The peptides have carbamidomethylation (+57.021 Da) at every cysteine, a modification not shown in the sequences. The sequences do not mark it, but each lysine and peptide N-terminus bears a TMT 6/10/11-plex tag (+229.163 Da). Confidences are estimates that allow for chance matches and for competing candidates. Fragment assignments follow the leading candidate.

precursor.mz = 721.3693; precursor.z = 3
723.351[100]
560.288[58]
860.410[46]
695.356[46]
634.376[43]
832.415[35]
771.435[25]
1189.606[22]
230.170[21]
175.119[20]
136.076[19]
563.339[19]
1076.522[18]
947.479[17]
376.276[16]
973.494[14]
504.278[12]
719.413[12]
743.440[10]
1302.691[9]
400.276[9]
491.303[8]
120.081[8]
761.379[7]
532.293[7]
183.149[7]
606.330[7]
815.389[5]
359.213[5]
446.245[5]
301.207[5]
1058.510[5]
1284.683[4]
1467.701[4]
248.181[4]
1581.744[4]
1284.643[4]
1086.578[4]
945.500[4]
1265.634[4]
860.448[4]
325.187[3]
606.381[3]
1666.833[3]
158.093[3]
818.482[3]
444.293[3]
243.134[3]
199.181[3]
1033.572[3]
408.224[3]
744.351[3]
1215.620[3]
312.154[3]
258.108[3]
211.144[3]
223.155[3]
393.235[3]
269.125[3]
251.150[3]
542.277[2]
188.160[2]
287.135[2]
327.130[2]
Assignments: 175.119 -> y1 | 504.278 -> y4 | 761.379 -> y6 | 860.448 -> y7 | 947.479 -> y8 | 1076.522 -> y9 | 1189.606 -> y10 | 1302.691 -> y11 | 359.213 -> b1 | 446.245 -> b2 | 560.288 -> b3 | 723.351 -> b4 | 860.410 -> b5 | 973.494 -> b6 | 1086.578 -> b7 | 1215.620 -> b8 | 158.093 -> y1-NH3 | 287.135 -> y2-NH3 | 744.351 -> y6-NH3 | 1058.510 -> y9-H2O | 1284.683 -> y11-H2O | 542.277 -> b3-H2O | 1284.643 -> b9-H2O | 532.293 -> a3 | 695.356 -> a4 | 832.415 -> a5 | 945.500 -> a6 | 223.155 -> int. HL-CO | 243.134 -> int. LE | 251.150 -> int. HL | 258.108 -> int. QE | 136.076 -> immonium Y | 230.170 -> cleaved tag
Potential peptides: {"ESNYHLLESVQESLER": 0.99}
Formula: C90[13C]4H149N24[15N]O33 | Theoretical neutral mass: 2161.0854 Da | Error: +0.3 ppm | Explained intensity: 69% | Bond coverage: 12 of 15 | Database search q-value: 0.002 | Residues whose order the peaks leave open: Q11-E12, S13-E15

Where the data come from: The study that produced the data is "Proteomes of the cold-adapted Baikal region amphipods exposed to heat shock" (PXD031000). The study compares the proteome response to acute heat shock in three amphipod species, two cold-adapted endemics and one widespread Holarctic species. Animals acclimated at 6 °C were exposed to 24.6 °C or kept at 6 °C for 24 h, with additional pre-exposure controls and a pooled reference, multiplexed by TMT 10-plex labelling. Sample details: organism: Eulimnogammarus verrucosus; material: whole body; mixed conditions: heat shock (24.6 °C, 24 h), control 6 °C before and after exposition, pooled reference. Protein digestion was performed with trypsin. Instrument of acquisition: Q Exactive. The peak lists were processed by MaxQuant, which moves fragments of known charge to their 1+ m/z.